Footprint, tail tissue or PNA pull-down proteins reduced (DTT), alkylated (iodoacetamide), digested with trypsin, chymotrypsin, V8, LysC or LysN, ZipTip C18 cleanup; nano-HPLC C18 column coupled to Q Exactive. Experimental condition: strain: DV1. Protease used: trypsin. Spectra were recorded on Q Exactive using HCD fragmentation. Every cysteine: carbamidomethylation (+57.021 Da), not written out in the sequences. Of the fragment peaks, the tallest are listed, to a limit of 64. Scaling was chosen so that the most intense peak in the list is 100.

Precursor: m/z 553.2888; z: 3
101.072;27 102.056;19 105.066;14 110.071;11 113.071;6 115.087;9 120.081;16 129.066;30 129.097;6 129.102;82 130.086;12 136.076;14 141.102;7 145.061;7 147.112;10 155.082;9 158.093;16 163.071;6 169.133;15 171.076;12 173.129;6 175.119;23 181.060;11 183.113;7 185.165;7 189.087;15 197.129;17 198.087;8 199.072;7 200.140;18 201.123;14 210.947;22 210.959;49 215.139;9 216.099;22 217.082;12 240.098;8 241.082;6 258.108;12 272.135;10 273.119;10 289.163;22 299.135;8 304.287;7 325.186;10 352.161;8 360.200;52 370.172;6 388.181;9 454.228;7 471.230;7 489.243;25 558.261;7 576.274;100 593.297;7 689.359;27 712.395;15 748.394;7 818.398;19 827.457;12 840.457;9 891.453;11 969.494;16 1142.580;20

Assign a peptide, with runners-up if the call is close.
* AGSTAKPVQEISEAGGR: 99%

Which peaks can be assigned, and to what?
101.072 a2, 102.056 Imm-E, 129.066 b2, 145.061 int. GS, 158.093 y1-17, 169.133 int. PV-28, 171.076 int. ST-18, 173.129 int. IS-28, 175.119 y1, 183.113 int. IS-18, 189.087 int. ST, 197.129 int. PV, 198.087 b3-18, 199.072 int. SE-18, 200.140 int. AK, 201.123 int. IS, 216.099 b3, 217.082 int. SE, 240.098 int. QE-18, 258.108 int. QE, 272.135 y3-17, 289.163 y3, 299.135 b4-18, 325.186 int. PVQ, 360.200 y4, 370.172 b5-18, 388.181 b5, 454.228 int. PVQE, 471.230 y5-18, 489.243 y5, 558.261 y6-18, 576.274 y6, 689.359 y7, 712.395 b8, 818.398 y8, 840.457 b9, 969.494 b10, 1142.580 y11

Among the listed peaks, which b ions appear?
b2, b3, b5, b8, b9 and b10.

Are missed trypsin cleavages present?
No missed sites.

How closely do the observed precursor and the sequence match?
The theoretical value, m/z 553.2883, yields a relative error of +0.9 ppm.